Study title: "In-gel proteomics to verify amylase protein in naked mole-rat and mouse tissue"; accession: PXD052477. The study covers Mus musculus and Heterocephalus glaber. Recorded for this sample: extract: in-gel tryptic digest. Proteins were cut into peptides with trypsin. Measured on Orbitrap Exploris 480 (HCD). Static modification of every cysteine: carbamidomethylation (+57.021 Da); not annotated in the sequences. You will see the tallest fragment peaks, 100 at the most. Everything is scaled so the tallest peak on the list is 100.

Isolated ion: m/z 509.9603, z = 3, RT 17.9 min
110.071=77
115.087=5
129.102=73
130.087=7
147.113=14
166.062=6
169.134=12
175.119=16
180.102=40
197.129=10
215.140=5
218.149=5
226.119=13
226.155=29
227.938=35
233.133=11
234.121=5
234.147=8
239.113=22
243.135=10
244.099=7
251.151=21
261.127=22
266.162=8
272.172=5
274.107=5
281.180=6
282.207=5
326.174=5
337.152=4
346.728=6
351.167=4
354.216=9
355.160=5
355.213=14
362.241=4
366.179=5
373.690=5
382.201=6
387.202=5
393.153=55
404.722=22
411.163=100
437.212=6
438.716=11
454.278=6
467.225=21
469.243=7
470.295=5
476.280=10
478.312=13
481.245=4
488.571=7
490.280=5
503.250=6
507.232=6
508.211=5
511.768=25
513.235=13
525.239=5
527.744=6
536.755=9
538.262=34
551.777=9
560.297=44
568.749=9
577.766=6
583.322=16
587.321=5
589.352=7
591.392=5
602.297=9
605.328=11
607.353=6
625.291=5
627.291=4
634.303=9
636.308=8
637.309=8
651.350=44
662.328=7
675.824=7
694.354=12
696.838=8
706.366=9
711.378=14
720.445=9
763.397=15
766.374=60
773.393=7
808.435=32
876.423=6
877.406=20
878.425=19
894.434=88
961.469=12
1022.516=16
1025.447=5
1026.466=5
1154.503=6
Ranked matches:
* LHKVIEPQEVHAK - 0.99
Modifications: none; Chemical formula: C69H114N20O19; Calculated monoisotopic mass: 1526.8569 Da; Precursor error: +1.4 ppm; Intensity explained: 23%; Bond coverage: 10 of 12; Source protein: Methanethiol oxidase (SELENBP1, A0A0P6IX83); Protein positions: 117-129; Protein's organism: Heterocephalus glaber; Neutral mass: 1526.859 Da; Residues the ladder does not order: L1-H2, K3-V4
Assigned peaks: 110.071 imm H | 129.102 y1-H2O | 130.087 y1-NH3 | 147.113 y1 | 218.149 y2 | 251.151 b2 | 355.213 y3 | 404.722 y7 2+ | 454.278 y4 | 469.243 y8 2+ | 478.312 b4 | 583.322 y5 | 591.392 b5 | 694.354 y6-NH3 | 711.378 y6 | 720.445 b6 | 808.435 y7
Probably co-isolated: LM(+15.99)IEM(+15.99)DGTENKSK (3+), giving 234.147 y2 | 261.127 b2 | 362.241 y3 | 605.328 y5 | 763.397 y7 | 878.425 y8 | 1154.503 y10